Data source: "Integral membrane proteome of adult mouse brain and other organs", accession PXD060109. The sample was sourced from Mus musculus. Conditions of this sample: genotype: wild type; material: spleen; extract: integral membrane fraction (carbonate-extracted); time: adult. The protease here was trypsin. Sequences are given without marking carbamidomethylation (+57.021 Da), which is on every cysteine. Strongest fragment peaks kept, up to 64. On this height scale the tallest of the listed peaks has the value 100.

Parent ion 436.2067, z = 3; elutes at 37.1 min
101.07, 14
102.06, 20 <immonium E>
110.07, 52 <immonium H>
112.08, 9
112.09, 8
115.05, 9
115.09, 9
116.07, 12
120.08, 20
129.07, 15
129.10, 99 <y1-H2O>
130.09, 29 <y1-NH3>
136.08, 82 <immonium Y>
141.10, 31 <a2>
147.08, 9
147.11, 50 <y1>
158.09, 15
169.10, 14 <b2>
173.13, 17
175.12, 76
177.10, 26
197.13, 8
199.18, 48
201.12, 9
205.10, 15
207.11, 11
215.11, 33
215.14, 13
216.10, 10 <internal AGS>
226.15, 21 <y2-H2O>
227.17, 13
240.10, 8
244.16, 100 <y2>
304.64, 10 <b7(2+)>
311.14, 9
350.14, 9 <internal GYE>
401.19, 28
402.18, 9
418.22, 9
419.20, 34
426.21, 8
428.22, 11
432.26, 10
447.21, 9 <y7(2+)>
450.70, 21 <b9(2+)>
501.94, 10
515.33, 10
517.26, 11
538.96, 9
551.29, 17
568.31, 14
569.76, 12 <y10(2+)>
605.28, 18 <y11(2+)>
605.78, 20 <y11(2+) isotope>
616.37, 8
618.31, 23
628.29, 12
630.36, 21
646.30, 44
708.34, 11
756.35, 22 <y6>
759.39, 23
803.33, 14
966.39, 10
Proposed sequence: PAGSTHGYEYPK
Chance of being right: 99%
Mods: none
Chemical formula: C59H83N15O19
Calculated mass: 1305.5990 Da
Precursor error: -0.5 ppm
Share of listed intensity explained: 46%
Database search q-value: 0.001
Precursor neutral mass: 1305.598 Da